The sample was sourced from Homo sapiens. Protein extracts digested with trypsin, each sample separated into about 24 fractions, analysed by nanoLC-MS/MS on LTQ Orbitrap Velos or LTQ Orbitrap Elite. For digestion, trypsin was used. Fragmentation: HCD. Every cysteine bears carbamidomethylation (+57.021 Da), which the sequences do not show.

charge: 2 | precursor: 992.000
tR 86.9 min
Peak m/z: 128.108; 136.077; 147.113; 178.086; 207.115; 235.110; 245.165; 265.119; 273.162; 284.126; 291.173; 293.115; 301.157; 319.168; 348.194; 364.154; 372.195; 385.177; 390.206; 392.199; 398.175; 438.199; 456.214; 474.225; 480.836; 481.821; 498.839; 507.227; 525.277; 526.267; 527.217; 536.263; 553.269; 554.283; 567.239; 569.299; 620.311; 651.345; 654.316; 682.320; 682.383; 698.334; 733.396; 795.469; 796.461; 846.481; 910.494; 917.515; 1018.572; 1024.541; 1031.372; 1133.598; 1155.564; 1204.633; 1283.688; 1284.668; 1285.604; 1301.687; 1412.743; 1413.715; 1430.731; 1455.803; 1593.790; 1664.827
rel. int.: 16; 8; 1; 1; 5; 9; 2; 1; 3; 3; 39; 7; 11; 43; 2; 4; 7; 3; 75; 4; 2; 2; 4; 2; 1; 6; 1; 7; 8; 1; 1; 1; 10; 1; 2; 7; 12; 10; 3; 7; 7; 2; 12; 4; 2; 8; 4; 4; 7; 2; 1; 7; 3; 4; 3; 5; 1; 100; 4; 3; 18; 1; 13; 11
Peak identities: 1301.687 y12, 390.206 b3, 319.168 b2, 291.173 a2, 1430.731 y13, 128.108 a1, 1593.790 y14, 733.396 y6, 620.311 y5, 301.157 b2-H2O, 1664.827 y15, 553.269 b4, 651.345 y12++, 235.110 YA internal, 846.481 y7, 136.077 imm Y, 525.277 a4, 569.299 PADTAL internal, 507.227 y4, 1018.572 y9, 1133.598 y10, 372.195 b3-H2O, 293.115 YE internal, 682.320 b5, 1284.668 y12-NH3, 207.115 YA-CO internal, 1204.633 y11, 917.515 y8, 364.154 AYE internal, 456.214 PADTA internal, 392.199 y3, 284.126 PAD internal, 1413.715 y13-NH3, 1283.688 y12-H2O, 654.316 a5, 385.177 PADT internal, 398.175 YAY internal, 527.217 YAYE internal, 265.119 YE-CO internal, 147.113 y1
Ranked matches:
- (ac)-LYAYEPADTALLLDNMK 0.99
Modifications: acetylation on the N-terminus; Chemical formula: C90H139N19O29S